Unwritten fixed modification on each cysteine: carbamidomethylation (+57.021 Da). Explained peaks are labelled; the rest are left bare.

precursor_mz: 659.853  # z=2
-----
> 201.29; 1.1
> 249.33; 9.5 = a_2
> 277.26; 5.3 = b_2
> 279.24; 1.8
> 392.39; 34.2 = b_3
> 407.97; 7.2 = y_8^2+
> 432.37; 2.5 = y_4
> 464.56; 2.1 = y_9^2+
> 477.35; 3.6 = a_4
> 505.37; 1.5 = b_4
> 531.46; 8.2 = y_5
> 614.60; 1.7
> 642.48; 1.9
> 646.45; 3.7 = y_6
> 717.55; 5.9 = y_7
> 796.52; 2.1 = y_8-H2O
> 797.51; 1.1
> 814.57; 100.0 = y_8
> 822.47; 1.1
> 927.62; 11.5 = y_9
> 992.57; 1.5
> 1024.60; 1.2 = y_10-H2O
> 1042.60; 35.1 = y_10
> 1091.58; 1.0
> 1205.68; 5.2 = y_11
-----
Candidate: LYDLPADVSLGR
How sure: almost certain
Not ruled out: none found
Modifications: none; Formula: C59H95N15O19; Bond coverage: 8 of 11; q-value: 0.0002; Measured neutral mass: 1317.691 Da; Order not fixed by the main ion series: S9-R12

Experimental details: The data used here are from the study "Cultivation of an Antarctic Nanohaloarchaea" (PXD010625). Digestion protease: trypsin. Spectra were acquired on Orbitrap Fusion Lumos. Fragments were measured at unit resolution, so match them within 0.5 m/z.